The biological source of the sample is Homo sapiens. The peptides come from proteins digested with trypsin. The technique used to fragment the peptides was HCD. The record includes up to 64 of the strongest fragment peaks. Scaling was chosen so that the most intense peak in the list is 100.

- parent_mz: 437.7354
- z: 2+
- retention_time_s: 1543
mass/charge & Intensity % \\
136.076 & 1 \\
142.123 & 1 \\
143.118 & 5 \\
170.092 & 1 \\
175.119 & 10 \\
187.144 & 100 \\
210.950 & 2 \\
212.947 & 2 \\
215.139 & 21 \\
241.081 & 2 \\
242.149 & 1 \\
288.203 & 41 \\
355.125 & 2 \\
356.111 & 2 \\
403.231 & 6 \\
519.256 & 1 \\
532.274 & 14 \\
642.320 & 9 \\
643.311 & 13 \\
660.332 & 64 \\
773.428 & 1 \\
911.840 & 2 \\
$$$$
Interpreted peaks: y1 175.119, y2 288.203, y3 403.231, y4 532.274, y5 660.332, b2 215.139, y5-H2O 642.320, y5-NH3 643.311, a2 187.144, internal LQ 242.149
Call: TLQEN(deam)LR, highly likely, 95%
Calculated monoisotopic mass: 873.4556 Da
Bond coverage: 5 of 6
Precursor neutral mass: 873.456 Da
Residues the ladder does not order: T1-L2